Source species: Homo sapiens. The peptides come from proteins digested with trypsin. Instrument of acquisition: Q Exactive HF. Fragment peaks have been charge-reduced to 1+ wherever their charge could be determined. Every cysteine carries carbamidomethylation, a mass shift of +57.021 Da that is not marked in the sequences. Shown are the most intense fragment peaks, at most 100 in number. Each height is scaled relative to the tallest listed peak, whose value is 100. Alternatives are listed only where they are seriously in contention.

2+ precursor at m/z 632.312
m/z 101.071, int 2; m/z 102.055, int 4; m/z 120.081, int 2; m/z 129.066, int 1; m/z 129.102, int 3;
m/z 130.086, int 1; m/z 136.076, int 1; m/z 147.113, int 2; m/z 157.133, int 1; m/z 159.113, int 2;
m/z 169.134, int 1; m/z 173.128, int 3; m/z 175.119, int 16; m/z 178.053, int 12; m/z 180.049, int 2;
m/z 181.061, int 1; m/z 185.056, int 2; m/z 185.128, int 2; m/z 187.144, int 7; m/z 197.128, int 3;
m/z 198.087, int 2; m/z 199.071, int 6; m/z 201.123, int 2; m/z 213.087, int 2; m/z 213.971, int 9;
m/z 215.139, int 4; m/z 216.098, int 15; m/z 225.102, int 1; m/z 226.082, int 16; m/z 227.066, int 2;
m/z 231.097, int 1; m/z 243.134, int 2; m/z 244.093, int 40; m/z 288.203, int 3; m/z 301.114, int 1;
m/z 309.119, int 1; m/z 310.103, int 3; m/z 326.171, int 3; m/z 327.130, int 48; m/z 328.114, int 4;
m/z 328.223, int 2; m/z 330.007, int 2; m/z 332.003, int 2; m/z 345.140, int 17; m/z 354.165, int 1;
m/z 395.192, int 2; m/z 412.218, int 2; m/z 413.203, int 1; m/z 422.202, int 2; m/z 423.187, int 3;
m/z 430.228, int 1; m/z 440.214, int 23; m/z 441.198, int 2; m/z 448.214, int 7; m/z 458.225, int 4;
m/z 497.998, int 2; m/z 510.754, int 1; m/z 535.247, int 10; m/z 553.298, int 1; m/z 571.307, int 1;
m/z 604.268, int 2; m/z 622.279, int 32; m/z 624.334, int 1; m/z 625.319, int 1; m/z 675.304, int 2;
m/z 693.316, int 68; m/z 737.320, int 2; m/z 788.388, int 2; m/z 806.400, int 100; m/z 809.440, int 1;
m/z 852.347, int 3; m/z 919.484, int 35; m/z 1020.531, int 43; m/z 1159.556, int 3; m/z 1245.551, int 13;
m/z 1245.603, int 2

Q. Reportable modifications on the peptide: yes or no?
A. No, nothing to report.

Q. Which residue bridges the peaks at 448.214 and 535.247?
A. The residue matching the gap of 87.033 is serine (S), residue mass 87.032.

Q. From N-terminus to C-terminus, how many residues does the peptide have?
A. 12 residues long.

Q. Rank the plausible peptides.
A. NETILASSGTDR
P(correct): 99%

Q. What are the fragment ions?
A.
102.055 → Imm-E
157.133 → int LA-CO
175.119 → y1
185.128 → int LA
187.144 → int TI-CO
197.128 → int TI-H2O
213.087 → int ET-H2O
215.139 → int TI
216.098 → a2
226.082 → b2-H2O
227.066 → b2-NH3
231.097 → int ET
244.093 → b2
327.130 → b3-H2O
328.114 → b3-NH3
328.223 → int TIL
345.140 → b3
395.192 → y8-NH3^2
430.228 → a4
440.214 → b4-H2O
441.198 → b4-NH3
448.214 → y4
458.225 → b4
535.247 → y5
553.298 → b5-H2O
571.307 → b5
604.268 → y6-H2O
622.279 → y6
624.334 → b6-H2O
625.319 → b6-NH3
675.304 → y7-H2O
693.316 → y7
788.388 → y8-H2O
806.400 → y8
919.484 → y9
1020.531 → y10